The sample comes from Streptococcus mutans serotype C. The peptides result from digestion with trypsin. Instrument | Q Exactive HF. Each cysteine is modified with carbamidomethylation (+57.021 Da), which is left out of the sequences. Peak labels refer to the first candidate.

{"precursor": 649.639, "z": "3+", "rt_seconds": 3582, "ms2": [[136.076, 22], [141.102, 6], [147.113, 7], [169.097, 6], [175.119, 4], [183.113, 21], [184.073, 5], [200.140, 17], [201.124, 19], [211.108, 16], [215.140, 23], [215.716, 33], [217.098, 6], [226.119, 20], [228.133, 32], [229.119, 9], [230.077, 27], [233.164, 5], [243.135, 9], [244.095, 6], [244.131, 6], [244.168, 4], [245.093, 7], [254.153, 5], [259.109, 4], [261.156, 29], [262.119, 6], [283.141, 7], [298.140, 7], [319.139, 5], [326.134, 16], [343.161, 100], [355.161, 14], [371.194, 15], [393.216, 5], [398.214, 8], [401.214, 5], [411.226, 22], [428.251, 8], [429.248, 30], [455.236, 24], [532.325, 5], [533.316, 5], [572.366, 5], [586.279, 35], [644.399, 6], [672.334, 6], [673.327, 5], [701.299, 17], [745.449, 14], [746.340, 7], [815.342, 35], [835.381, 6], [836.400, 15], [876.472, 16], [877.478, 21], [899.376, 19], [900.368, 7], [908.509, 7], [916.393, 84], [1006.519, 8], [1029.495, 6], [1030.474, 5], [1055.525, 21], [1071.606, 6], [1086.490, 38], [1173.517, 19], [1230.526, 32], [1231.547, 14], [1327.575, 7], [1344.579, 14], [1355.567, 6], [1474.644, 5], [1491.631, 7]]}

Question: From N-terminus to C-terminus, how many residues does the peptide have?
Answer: Length: 18 residues.

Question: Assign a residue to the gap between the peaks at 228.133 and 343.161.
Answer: Taking the difference yields 115.028, in agreement with aspartate (D), residue mass 115.027.

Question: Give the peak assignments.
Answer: [(147.113, "y1+"), (200.140, "a2+"), (201.124, "int. DI-CO"), (211.108, "b2-NH3+"), (215.140, "int. IT"), (228.133, "b2+"), (229.119, "int. DI"), (230.077, "int. ND"), (244.131, "y2-NH3+"), (261.156, "y2+"), (262.119, "int. FN"), (319.139, "int. FNG"), (326.134, "b3-NH3+"), (343.161, "b3+"), (398.214, "y3+"), (455.236, "y4+"), (586.279, "y5+"), (701.299, "y6+"), (746.340, "y14++"), (815.342, "y7+"), (835.381, "b16-NH3++"), (899.376, "y8-NH3+"), (916.393, "y8+"), (1029.495, "y9+"), (1086.490, "y10+"), (1173.517, "y11+"), (1327.575, "y13-NH3+"), (1344.579, "y13+"), (1474.644, "b14-H2O+")]

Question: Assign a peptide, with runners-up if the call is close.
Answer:
#1 INDIFNGSGITNDMGHNK | confident, 99%

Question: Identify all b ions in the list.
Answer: b2 and b3.

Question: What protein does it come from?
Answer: Phosphopentomutase (deoB, Q8DTU0), residues 250 to 267.

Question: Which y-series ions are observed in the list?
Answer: y1, y2, y3, y4, y5, y6, y7, y8, y9, y10, y11, y13 and y14.

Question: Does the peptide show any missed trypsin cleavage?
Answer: Missed cleavages: none.